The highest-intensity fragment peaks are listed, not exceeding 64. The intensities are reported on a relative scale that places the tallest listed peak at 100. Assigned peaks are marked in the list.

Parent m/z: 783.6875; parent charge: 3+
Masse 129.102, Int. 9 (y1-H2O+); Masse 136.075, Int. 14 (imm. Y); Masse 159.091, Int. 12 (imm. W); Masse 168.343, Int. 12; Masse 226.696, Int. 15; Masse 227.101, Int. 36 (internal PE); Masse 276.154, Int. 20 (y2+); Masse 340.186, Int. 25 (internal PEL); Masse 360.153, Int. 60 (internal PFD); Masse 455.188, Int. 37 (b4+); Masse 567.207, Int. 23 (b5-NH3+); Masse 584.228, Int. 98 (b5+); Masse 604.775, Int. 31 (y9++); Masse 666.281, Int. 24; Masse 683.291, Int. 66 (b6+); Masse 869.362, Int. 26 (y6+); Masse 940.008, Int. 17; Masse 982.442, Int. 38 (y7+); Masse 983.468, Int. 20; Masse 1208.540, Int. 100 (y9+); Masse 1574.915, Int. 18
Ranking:
1. (+26)-EGNQEVPFDVPELWYEDEK | low

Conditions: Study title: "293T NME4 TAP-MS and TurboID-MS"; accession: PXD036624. The specimen is from Homo sapiens. Sample conditions: strain: HEK293T; material: cells; treatment: bait: NME4. Enzyme used for proteolysis: trypsin. Instrument: Q Exactive HF, HCD.